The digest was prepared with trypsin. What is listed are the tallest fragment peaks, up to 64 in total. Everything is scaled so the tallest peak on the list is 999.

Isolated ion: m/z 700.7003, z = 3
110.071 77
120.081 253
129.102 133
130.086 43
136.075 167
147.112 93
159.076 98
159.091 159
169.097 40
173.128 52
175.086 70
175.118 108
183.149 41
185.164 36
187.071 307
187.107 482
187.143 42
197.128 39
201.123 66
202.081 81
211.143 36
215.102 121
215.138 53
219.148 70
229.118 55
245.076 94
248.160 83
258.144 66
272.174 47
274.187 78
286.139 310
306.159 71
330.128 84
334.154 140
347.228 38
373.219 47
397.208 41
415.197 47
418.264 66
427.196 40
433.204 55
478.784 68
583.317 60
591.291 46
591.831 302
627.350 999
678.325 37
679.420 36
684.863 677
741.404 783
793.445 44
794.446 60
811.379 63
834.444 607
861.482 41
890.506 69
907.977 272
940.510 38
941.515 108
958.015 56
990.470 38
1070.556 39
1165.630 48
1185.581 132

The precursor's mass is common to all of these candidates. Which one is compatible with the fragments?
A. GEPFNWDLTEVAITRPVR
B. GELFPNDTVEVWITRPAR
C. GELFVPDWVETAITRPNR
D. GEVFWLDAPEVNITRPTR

Candidate D.

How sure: 99%
Assigned peaks: 120.081 (immonium F) | 159.076 (a2) | 159.091 (immonium W) | 169.097 (AP internal) | 175.118 (y1) | 187.071 (b2) | 187.143 (IT-CO internal) | 197.128 (IT-H2O internal) | 201.123 (EV-CO internal) | 215.138 (IT internal) | 229.118 (EV internal) | 258.144 (a3) | 286.139 (b3) | 306.159 (FW-CO internal) | 334.154 (FW internal) | 373.219 (y3) | 397.208 (LDAP internal) | 415.197 (b4-H2O) | 433.204 (b4) | 478.784 (y8^2) | 583.317 (y10-NH3^2) | 591.831 (y10^2) | 627.350 (y11^2) | 684.863 (y12^2) | 741.404 (y13^2) | 834.444 (y14^2) | 907.977 (y15^2) | 1165.630 (y10-NH3)